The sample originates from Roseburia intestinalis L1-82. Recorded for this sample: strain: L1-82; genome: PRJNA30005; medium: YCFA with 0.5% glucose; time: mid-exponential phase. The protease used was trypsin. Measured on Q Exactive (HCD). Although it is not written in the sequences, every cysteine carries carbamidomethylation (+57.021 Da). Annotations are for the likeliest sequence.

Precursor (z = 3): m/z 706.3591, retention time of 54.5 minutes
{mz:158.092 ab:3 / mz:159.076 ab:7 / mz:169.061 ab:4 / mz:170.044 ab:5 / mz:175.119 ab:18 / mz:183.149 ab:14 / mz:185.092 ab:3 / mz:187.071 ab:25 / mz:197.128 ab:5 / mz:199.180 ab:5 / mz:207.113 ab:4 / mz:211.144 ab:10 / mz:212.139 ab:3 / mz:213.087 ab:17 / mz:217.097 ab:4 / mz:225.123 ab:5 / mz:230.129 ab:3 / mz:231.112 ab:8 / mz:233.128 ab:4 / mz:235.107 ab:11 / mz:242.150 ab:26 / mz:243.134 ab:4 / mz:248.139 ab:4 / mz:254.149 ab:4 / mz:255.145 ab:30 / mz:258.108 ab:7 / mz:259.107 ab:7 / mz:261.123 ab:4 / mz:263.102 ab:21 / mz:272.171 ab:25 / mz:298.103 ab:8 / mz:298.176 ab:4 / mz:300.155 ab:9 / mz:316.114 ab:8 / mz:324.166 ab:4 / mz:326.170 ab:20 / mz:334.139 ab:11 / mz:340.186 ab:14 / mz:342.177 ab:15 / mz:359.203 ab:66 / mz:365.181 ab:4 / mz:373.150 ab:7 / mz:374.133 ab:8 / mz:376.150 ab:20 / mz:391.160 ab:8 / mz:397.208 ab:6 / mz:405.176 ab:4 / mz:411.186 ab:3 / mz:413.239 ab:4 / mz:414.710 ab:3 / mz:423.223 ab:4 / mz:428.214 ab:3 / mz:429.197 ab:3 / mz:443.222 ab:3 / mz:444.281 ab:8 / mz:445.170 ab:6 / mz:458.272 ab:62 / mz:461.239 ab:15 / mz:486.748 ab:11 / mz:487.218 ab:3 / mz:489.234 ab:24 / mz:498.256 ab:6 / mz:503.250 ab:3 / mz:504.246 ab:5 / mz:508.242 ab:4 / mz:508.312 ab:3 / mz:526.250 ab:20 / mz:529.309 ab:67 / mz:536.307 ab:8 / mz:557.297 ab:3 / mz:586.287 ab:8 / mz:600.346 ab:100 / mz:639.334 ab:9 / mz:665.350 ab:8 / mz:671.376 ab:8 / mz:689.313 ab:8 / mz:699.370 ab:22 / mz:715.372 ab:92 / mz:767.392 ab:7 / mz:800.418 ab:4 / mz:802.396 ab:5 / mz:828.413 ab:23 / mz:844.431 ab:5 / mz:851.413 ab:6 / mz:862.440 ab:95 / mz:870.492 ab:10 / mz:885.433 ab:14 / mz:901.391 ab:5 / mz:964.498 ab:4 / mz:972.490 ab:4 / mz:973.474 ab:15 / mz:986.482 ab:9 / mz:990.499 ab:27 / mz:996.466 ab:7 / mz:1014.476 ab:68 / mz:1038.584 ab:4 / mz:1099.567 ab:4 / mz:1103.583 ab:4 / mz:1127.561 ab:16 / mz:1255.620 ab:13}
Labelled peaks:
158.092 y1-NH3
159.076 EG-CO internal
169.061 EG-H2O internal
175.119 y1
183.149 LP-CO internal
185.092 SP internal
187.071 EG internal
211.144 LP internal
213.087 PD internal
225.123 IE-H2O internal
233.128 a2
235.107 FD-CO internal
242.150 LQ internal
243.134 IE internal
255.145 y2-NH3
258.108 DAA internal
261.123 b2
263.102 FD internal
272.171 y2
298.103 EGE-H2O internal
300.155 IEG internal
316.114 EGE internal
326.170 PDL internal
334.139 FDA internal
340.186 PIE internal
342.177 y3-NH3
359.203 y3
376.150 b3
391.160 QFD internal
397.208 PIEG internal
405.176 FDAA internal
423.223 PDLP internal
428.214 GELQ internal
429.197 IEGE internal
458.272 y4
461.239 a4
486.748 y9-H2O²⁺
489.234 b4
504.246 LQFD internal
526.250 PIEGE internal
529.309 y5
536.307 PDLPI internal
586.287 b5
600.346 y6
639.334 PIEGEL internal
665.350 PDLPIE internal
671.376 a6
699.370 b6
715.372 y7
800.418 a7
828.413 b7
844.431 y8-H2O
862.440 y8
885.433 b8
972.490 y9-H2O
973.474 y9-NH3
986.482 a9
990.499 y9
996.466 b9-H2O
1014.476 b9
1099.567 a10
1103.583 y10
1127.561 b10
1255.620 b11
Sequences that fit:
* YPDLPIEGELQFDAAVSPR [highly likely]
* PYDLPIEGELQFDAAVSPR [less likely]
The peaks leave doubt about the order of one residue pair.
Modified residues: none | Calculated mass: 2116.0477 Da | Intensity explained: 87% | Bonds covered: 17 of 18 | Protein: Phosphate acetyltransferase (pta, C7GFE6) | Residues: 252-270 | Species: Roseburia intestinalis | Measured neutral mass: 2116.055 Da